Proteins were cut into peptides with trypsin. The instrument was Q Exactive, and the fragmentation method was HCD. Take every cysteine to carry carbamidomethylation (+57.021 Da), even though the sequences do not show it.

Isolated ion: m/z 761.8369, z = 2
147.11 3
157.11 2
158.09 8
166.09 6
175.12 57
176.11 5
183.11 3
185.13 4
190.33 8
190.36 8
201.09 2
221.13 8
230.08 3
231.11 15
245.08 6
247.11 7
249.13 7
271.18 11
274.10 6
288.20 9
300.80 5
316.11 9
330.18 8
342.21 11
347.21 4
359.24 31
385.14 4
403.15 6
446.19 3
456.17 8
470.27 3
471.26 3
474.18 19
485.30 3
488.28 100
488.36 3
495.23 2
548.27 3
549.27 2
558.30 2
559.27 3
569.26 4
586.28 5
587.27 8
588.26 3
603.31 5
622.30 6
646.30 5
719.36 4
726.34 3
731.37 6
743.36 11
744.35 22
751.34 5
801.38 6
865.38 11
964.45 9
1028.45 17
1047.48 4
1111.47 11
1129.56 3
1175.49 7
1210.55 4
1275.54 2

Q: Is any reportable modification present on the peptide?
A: Yes. To report: oxidation on M4 and oxidation on M9.

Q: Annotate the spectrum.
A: y1 at 175.12; y3 at 347.21; y5 at 622.30; y6 at 751.34; y7 at 865.38; y8 at 1028.45; y9 at 1175.49; y9 2+ at 588.26; b2 at 249.13; b4 at 495.23; y1-H2O at 157.11; y1-NH3 at 158.09; y5-CH4SO at 558.30; y8-CH4SO at 964.45; y10-CH4SO at 1210.55; b2-H2O at 231.11; b3-H2O at 330.18; a2 at 221.13

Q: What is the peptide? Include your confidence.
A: FTVM[+15.9949]YNEQM[+15.9949]ATR
ID confidence: 99%
Close rivals: none

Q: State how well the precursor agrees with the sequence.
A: The m/z should be 761.8369 in theory, so the error is 0.0 ppm.